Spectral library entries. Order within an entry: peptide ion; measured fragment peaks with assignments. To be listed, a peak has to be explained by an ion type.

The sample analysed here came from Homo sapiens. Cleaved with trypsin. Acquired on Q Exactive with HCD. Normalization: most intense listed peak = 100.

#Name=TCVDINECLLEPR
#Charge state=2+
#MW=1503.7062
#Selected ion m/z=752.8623
1300.6455: 4 <y_11+>, 1201.5857: 22 <y_10+>, 1184.5541: 3 <y_10-NH3+>,
1086.5605: 15 <y_9+>, 973.4756: 49 <y_8+>, 956.4491: 6 <y_8-NH3+>,
859.4352: 17 <y_7+>, 841.4165: 3 <y_7-H2O+>, 730.3928: 28 <y_6+>,
627.3834: 9 <y_5+>, 532.2387: 2 <b_5+>, 514.2987: 11 <y_4+>,
504.2495: 3 <a_5+>, 460.1842: 6 <internal-INEC>, 419.1584: 27 <b_4+>,
401.2133: 10 <y_3+>, 401.1496: 3 <b_4-H2O+>, 383.2025: 2 <y_3-H2O+>,
347.1017: 6 <internal-NEC>, 318.1115: 8 <internal-CVD>, 304.1316: 8 <b_3+>,
286.1212: 3 <b_3-H2O+>, 272.1710: 100 <y_2+>, 255.1445: 15 <y_2-NH3+>,
244.0928: 8 <internal-NE>, 229.1178: 6 <internal-DI>, 228.1335: 5 <internal-IN>,
227.1025: 4 <internal-EP>, 226.0814: 2 <internal-NE-H2O>, 215.1025: 11 <internal-VD>,
205.0638: 54 <b_2+>, 203.0839: 4 <internal-CV>, 201.1227: 12 <internal-DI-CO>,
199.1074: 3 <internal-EP-CO>, 187.1073: 12 <internal-VD-CO>, 187.0530: 3 <b_2-H2O+>,
177.0688: 34 <a_2+>, 175.1186: 21 <y_1+>, 175.0887: 4 <internal-CV-CO>,
158.0917: 4 <y_1-NH3+>, 112.0871: 3 <R-NH3 immonium>
Probability: 0.99

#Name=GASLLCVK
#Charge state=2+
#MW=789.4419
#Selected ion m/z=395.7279
644.3772: 3 <y_6-H2O+>, 575.3577: 5 <y_5+>, 462.2741: 19 <y_4+>,
444.2613: 4 <y_4-H2O+>, 417.2156: 12 <internal-SLLC>, 349.1900: 19 <y_3+>,
330.1818: 6 <internal-LLC>, 314.2059: 8 <internal-SLL>, 311.1708: 3 <b_4-H2O+>,
296.1958: 3 <internal-SLL-H2O>, 246.1810: 15 <y_2+>, 228.1700: 4 <y_2-H2O+>,
216.0981: 6 <b_3+>, 198.0866: 4 <b_3-H2O+>, 147.1125: 31 <y_1+>,
130.0863: 14 <y_1-NH3+>, 129.1021: 29 <y_1-H2O+>, 129.0658: 35 <b_2+>,
101.0713: 88 <a_2+>, 86.0970: 100 <L/I immonium>, 84.0814: 18 <K-NH3 immonium>,
72.0815: 50 <V immonium>, 60.0452: 8 <S immonium>
Probability: 0.99